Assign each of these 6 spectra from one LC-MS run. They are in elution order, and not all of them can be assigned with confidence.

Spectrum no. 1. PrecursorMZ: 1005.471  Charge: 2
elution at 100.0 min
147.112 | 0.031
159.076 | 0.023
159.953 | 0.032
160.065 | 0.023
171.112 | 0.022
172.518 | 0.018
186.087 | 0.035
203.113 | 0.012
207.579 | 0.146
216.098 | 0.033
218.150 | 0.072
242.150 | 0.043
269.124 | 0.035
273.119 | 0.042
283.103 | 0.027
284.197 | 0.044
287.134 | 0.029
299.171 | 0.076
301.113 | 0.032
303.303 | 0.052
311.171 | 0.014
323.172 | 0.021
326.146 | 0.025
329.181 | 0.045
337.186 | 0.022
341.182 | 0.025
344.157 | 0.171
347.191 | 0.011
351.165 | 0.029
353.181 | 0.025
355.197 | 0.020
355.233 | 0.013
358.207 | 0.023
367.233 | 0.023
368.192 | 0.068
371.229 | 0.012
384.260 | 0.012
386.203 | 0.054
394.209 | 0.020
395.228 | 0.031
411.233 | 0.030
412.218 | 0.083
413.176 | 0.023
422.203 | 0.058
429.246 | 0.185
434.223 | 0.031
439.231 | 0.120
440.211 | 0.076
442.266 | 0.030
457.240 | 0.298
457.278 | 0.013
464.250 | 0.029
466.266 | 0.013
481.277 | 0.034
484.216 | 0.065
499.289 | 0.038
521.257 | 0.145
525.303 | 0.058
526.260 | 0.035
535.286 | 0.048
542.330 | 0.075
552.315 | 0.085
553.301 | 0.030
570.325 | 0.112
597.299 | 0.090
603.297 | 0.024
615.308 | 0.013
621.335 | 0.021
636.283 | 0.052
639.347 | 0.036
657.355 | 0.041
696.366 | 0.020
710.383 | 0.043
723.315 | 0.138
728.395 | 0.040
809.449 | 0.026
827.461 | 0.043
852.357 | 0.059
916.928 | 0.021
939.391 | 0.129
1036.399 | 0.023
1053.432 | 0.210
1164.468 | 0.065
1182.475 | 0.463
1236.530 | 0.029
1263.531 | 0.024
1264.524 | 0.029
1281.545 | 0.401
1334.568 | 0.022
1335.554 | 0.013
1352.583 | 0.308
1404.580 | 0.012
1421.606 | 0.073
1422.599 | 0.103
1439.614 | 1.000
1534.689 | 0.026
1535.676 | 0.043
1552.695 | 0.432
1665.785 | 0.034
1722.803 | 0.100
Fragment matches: {"y1+": 147.11, "y2+": 218.15, "y3+": 347.19, "y4+": 434.22, "y5+": 521.26, "y6+": 636.28, "y7+": 723.32, "y8+": 852.36, "y9+": 939.39, "y10+": 1053.43, "y11+": 1182.48, "y12+": 1281.55, "y13+": 1352.58, "y14+": 1439.61, "y15+": 1552.70, "y16+": 1665.79, "y17+": 1722.80, "b2+": 159.08, "b3+": 287.13, "b4+": 344.16, "b5+": 457.24, "b6+": 570.33, "b7+": 657.36, "b8+": 728.40, "b9+": 827.46, "y3-H2O+": 329.18, "y10-NH3+": 1036.40, "y11-H2O+": 1164.47, "y12-H2O+": 1263.53, "y12-NH3+": 1264.52, "y13-H2O+": 1334.57, "y13-NH3+": 1335.55, "y14-H2O+": 1421.61, "y15-H2O+": 1534.69, "y15-NH3+": 1535.68, "y18-H2O++": 916.93, "b3-H2O+": 269.12, "b4-H2O+": 326.15, "b5-H2O+": 439.23, "b5-NH3+": 440.21, "b6-H2O+": 552.32, "b6-NH3+": 553.30, "b7-H2O+": 639.35, "b8-H2O+": 710.38, "b9-H2O+": 809.45, "a5+": 429.25, "a6+": 542.33, "int. GL": 171.11, "int. QG": 186.09, "int. SQ": 216.10, "int. SQG": 273.12, "int. GLI": 284.20, "int. QGL": 299.17, "int. GLIS": 371.23, "int. SQGL": 386.20, "y14-H2O+ iso1": 1422.60}
Leading candidate: ASQGLISAVENSESDSSEAK picked at isotope +1
Confidence: firm, 99%
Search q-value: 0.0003
Protein: Telomere-associated protein RIF1 (Rif1, Q6PR54)

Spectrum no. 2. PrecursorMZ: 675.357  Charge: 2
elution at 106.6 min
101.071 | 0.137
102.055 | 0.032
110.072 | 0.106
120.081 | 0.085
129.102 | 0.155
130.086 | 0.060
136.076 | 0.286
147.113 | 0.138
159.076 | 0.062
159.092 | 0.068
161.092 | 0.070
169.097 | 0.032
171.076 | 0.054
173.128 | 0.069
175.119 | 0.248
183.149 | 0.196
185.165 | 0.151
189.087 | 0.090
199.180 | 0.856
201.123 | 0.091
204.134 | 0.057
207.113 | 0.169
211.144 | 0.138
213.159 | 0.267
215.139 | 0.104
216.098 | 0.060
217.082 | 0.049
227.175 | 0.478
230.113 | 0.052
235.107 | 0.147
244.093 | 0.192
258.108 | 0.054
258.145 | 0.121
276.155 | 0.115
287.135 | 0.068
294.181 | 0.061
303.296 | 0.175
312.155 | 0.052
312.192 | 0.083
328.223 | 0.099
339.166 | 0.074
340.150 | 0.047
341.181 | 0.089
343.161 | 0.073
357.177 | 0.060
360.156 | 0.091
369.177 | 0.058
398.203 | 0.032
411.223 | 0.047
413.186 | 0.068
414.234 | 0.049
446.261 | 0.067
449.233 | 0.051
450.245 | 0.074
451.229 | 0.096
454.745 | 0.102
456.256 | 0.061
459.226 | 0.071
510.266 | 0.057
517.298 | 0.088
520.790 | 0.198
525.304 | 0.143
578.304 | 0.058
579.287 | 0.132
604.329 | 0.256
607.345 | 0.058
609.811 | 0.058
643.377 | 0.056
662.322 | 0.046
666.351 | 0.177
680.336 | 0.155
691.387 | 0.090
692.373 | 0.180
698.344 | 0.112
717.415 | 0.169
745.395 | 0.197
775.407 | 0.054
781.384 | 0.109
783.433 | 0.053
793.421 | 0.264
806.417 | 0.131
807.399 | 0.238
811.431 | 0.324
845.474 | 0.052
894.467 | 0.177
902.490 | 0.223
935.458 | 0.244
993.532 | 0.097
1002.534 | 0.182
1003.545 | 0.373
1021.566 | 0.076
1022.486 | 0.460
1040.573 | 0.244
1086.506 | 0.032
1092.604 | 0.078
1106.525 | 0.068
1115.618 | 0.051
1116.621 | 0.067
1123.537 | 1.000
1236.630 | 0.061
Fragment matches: {"y1+": 175.12, "y3+": 451.23, "y4+": 579.29, "y5+": 692.37, "y6+": 807.40, "y7+": 935.46, "y8+": 1022.49, "y9+": 1123.54, "y10+": 1236.63, "b2+": 227.18, "b3+": 328.22, "y2-NH3+": 287.14, "y7-H2O++": 459.23, "y10-H2O++": 609.81, "b5-H2O+": 525.30, "a2+": 199.18, "precursor-H2O++": 666.35, "int. QDL": 357.18, "imm Q": 101.07, "imm F": 120.08}
Leading candidate: LLTSQDLQFQ[Deamidated]R
Confidence: fair, 80%
Competing matches: LLTSQDLQ[Deamidated]FQR, speculative, 15%
Protein: Probable helicase senataxin (Setx, A2AKX3)

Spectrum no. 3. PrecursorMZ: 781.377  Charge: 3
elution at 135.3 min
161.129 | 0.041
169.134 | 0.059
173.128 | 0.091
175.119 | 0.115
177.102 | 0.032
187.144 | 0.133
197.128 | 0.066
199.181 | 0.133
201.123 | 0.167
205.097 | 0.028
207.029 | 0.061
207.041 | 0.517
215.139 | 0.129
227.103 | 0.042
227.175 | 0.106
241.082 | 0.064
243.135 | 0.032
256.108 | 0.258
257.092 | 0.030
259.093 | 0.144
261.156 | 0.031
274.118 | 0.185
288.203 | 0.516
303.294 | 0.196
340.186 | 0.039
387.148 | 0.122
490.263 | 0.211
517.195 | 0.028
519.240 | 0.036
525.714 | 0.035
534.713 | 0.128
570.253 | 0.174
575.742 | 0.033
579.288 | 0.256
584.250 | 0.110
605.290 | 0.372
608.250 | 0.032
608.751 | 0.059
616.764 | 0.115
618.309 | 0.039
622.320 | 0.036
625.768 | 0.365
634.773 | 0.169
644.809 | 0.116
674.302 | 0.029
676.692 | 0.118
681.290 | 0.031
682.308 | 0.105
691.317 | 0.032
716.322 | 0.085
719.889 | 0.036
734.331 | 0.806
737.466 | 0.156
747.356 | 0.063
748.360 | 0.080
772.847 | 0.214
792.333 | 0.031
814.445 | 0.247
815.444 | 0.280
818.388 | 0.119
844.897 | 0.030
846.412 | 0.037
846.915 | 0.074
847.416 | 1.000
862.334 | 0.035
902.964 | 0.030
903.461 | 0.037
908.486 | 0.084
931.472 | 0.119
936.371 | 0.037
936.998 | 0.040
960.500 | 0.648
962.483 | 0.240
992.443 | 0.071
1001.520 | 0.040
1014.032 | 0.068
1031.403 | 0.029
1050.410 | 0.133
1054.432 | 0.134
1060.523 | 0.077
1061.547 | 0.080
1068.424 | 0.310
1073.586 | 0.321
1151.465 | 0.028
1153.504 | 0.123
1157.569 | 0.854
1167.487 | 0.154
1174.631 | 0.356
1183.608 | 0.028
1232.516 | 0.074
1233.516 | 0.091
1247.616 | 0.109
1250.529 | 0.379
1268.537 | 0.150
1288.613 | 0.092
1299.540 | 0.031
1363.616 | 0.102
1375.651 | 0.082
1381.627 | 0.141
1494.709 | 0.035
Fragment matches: {"y1+": 175.12, "y2+": 288.20, "y4+": 490.26, "y5+": 605.29, "y6+": 734.33, "y7+": 847.42, "y8+": 960.50, "y9+": 1073.59, "y10+": 1174.63, "b2+": 259.09, "b9+": 1068.42, "b9++": 534.71, "b10+": 1167.49, "b10++": 584.25, "b11+": 1268.54, "b11++": 634.77, "b12+": 1381.63, "b12++": 691.32, "b13+": 1494.71, "y6-H2O+": 716.32, "b2-H2O+": 241.08, "b8-H2O+": 936.37, "b9-H2O+": 1050.41, "b9-H2O++": 525.71, "b10-NH3++": 575.74, "b11-H2O+": 1250.53, "b11-H2O++": 625.77, "b12-H2O+": 1363.62, "b12-H2O++": 682.31, "int. IS-CO": 173.13, "int. TI-CO": 187.14, "int. TI-H2O": 197.13, "int. IL-CO": 199.18, "int. IS": 201.12, "int. TI": 215.14, "int. IL": 227.18, "int. EI": 243.14}
Leading candidate: EEISDHENNVTILLEDSDLR picked at isotope +1
Confidence: firm, 99%
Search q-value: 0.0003
Protein: Transcriptional regulator ATRX (Atrx, Q61687)

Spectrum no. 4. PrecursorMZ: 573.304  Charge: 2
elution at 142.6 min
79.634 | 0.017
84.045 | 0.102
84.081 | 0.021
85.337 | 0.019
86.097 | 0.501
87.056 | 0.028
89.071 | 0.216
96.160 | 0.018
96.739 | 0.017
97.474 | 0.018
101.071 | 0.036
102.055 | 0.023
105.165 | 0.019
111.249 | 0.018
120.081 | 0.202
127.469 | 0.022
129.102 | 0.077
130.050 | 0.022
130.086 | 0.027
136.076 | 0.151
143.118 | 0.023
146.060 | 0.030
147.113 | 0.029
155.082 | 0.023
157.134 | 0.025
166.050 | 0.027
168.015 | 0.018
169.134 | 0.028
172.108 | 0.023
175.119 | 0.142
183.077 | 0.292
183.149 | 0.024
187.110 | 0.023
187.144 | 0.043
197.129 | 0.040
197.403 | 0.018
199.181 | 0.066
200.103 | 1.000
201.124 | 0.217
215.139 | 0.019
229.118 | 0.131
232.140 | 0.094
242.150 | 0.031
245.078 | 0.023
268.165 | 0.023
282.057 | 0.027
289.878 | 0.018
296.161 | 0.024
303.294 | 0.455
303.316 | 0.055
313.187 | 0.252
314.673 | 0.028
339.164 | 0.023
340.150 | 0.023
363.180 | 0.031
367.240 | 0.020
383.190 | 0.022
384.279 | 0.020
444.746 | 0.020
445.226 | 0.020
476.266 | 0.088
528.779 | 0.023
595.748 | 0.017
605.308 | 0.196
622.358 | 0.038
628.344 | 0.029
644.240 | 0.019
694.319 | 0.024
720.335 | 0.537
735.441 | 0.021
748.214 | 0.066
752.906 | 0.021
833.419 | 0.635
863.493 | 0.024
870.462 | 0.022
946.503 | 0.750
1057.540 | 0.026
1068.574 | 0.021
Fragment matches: {"y1+": 175.12, "y2+": 232.14, "y3+": 363.18, "y4+": 476.27, "y5+": 605.31, "y6+": 720.34, "y7+": 833.42, "y8+": 946.50, "b2+": 200.10, "b3+": 313.19, "y9-NH3+": 1057.54, "y9-H2O++": 528.78, "b2-NH3+": 183.08, "b3-NH3+": 296.16, "a2+": 172.11, "int. LD-CO": 201.12, "int. LD": 229.12, "int. QL": 242.15, "int. DE": 245.08, "imm E-H2O": 84.05, "imm L/I": 86.10, "imm Q": 101.07, "imm E": 102.06}
Leading candidate: AQLLDELMGR
Confidence: firm, 99%
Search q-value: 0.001
Protein: Luc7-like protein 3 (Luc7l3, Q5SUF2)

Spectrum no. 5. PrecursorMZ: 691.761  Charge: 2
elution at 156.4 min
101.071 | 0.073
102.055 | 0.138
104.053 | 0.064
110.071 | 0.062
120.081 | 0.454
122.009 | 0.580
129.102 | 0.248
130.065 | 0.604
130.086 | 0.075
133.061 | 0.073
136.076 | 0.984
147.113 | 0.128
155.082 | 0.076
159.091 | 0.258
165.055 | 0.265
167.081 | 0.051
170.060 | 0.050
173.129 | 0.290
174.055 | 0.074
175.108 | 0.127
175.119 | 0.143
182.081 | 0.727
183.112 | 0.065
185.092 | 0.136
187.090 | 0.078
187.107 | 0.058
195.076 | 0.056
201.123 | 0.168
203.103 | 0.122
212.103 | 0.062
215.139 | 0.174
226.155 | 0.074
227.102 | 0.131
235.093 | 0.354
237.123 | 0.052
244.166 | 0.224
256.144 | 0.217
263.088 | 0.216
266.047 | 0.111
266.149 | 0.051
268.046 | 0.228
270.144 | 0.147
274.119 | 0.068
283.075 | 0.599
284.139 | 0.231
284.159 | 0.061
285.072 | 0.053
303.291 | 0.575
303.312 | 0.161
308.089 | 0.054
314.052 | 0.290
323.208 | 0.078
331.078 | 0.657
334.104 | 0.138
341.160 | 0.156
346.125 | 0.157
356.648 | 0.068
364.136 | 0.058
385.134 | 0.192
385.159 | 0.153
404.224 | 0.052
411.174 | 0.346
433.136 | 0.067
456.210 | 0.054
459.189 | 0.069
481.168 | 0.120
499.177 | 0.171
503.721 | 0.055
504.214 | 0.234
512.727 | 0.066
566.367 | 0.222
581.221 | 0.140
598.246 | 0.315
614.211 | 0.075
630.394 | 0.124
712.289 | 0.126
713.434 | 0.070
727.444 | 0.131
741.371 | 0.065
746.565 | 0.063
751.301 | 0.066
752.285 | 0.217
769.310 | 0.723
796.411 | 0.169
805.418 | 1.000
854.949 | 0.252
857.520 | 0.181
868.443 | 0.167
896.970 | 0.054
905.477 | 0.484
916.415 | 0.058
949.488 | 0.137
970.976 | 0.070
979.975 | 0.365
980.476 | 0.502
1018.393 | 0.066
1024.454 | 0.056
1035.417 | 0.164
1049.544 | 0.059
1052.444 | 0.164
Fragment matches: {"y1+": 182.08, "y2+": 331.08, "y4+": 614.21, "b2+": 212.10, "b5+": 499.18, "b6+": 598.25, "b7+": 712.29, "b8+": 769.31, "b10+": 1052.44, "b2-NH3+": 195.08, "b5-H2O+": 481.17, "b6-NH3+": 581.22, "b8-H2O+": 751.30, "b8-NH3+": 752.29, "b10-NH3+": 1035.42, "a10+": 1024.45, "int. GPW": 341.16, "int. PDGD": 385.13, "int. PWC[Methylthio]": 433.14, "imm Y": 136.08, "imm W": 159.09}
Leading candidate: NPDGDVNGPWC[Methylthio]Y
Confidence: firm, 99%
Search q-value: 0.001
Protein: Plasminogen (Plg, P20918)

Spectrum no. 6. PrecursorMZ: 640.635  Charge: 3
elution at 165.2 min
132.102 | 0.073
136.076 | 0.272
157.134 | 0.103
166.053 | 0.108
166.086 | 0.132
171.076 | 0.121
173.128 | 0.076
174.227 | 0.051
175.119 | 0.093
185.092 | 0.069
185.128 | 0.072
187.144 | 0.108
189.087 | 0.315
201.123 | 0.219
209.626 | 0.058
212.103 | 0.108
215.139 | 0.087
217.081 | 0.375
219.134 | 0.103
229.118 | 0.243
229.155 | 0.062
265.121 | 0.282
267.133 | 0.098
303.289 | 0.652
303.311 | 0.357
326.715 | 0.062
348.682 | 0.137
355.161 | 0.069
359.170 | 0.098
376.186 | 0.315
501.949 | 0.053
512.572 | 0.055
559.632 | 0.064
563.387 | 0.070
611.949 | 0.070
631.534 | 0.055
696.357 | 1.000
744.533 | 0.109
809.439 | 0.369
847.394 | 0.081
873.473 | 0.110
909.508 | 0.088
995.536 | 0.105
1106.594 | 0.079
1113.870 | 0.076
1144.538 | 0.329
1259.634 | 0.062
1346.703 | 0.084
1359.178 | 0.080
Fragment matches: {"y1+": 175.12, "y5+": 696.36, "y5++": 348.68, "y6+": 809.44, "y8+": 995.54, "y9+": 1144.54, "b2+": 217.08, "a2+": 189.09, "int. PNF": 359.17}
Leading candidate: TDSPNFLC[Methylthio]SVLPTHWR picked at isotope +1
Confidence: good, 85%
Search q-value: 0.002
Protein: Runt-related transcription factor 1 (Runx1, Q03347)

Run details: The sample was prepared from Mus musculus. Recorded for this sample: strain: TSGFP trophoblast stem cell line; material: trophoblast stem cells; genotype: Tbl1x-3xFlag overexpression; treatment: PD0325901; dose: 3 µM; extract: anti-FLAG co-immunoprecipitation of nuclear extract, on-bead digest; method: Q Exactive HF. Digested with trypsin. Note that fragmentation was by HCD.